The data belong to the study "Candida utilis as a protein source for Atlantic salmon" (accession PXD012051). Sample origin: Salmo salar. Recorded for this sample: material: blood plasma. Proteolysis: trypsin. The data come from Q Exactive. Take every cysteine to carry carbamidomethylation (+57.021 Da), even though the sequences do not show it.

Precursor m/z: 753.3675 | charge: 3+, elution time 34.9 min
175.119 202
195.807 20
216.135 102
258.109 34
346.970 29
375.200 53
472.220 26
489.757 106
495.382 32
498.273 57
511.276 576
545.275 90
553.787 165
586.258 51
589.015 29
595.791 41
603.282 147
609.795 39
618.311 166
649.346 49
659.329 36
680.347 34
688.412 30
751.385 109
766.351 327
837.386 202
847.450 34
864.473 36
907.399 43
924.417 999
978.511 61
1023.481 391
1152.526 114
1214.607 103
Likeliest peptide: SKVNNHALNQEVSAYNNAER [confident, 99%]
Calculated mass: 2257.0836 Da
Share of listed intensity explained: 79%
Organism: Salmo salar
Measured neutral mass: 2257.081 Da
Residues the ladder does not order: S1-K2, V3-H6, A18-E19
Matched peaks:
175.119 202 y1
195.807 20 n/a
216.135 102 b2
258.109 34 int(QE)
346.970 29 n/a
375.200 53 y3
472.220 26 y4-NH3
489.757 106 b9²⁺
495.382 32 n/a
498.273 57 n/a
511.276 576 n/a
545.275 90 b10-NH3²⁺
553.787 165 b10²⁺
586.258 51 y5-NH3
589.015 29 n/a
595.791 41 n/a
603.282 147 y5
609.795 39 b11-NH3²⁺
618.311 166 b11²⁺
649.346 49 n/a
659.329 36 b12-NH3²⁺
680.347 34 b6
688.412 30 n/a
751.385 109 b7
766.351 327 y6
837.386 202 y7
847.450 34 b8-NH3
864.473 36 b8
907.399 43 y8-NH3
924.417 999 y8
978.511 61 b9
1023.481 391 y9
1152.526 114 y10
1214.607 103 n/a